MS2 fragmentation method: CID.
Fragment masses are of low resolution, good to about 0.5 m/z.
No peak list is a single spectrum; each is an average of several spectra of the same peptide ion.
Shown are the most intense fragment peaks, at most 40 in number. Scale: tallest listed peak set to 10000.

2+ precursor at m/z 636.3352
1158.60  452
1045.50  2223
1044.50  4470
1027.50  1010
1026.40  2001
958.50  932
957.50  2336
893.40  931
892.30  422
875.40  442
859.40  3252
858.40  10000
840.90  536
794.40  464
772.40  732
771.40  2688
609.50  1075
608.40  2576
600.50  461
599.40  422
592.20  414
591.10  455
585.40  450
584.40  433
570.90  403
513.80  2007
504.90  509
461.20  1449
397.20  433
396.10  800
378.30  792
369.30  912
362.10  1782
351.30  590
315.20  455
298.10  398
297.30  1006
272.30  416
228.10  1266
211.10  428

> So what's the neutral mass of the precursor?
Take the m/z, subtract 1.00728, multiply what remains by 2, and you get 1270.656 Da.

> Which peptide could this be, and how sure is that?
LNSVSYFVTNK
Estimated confidence: 0.99
Also possible: none close

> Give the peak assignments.
211.10 -> b2-NH3, 228.10 -> b2, 315.20 -> b3, 362.10 -> y3, 396.10 -> b4-H2O, 461.20 -> y4, 513.80 -> y9-H2O²⁺, 570.90 -> y10-H2O²⁺, 608.40 -> y5, 609.50 -> y5 iso1, 771.40 -> y6, 772.40 -> y6 iso1, 794.40 -> b7-NH3, 858.40 -> y7, 859.40 -> y7 iso1, 892.30 -> b8-H2O, 893.40 -> b8-NH3, 957.50 -> y8, 958.50 -> y8 iso1, 1026.40 -> y9-H2O, 1044.50 -> y9, 1045.50 -> y9 iso1, 1158.60 -> y10

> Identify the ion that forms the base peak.
The peak at m/z 858.40 comes from y7, that is, the last 7 residues (SYFVTNK), charge 1+.